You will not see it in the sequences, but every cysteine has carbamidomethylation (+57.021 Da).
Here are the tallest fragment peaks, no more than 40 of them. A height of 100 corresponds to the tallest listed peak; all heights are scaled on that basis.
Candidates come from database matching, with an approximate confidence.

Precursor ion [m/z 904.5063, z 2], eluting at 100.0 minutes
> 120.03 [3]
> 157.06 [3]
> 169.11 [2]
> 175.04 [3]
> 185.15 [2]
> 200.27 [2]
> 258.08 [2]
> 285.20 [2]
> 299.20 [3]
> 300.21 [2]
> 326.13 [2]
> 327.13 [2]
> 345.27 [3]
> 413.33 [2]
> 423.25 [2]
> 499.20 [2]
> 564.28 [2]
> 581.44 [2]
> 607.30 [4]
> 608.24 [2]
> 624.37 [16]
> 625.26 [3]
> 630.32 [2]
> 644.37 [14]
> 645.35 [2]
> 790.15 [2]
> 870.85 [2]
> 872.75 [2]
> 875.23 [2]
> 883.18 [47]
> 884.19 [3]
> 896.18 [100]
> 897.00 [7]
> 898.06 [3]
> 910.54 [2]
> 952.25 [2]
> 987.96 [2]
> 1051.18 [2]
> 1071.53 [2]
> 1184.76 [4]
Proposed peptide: [Carbamyl]-RVPLDLGVVGDVAEVAR [very low]
Fragment annotation:
y1-H2O	157.06
y1	175.04
b2	299.20
y3	345.27
b5-NH3	607.30
b5	624.37
b5 13C	625.26
y6	644.37
y6 13C	645.35
y11	1071.53
y12	1184.76

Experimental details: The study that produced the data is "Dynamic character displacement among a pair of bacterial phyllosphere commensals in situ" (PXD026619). Species in the dataset: Rhizobium sp. Leaf68 and Sphingomonas sp. Leaf257. Digestion protease: trypsin. Instrument and fragmentation method: Orbitrap Fusion, HCD. MS2 resolution: low (0.5 m/z tolerance).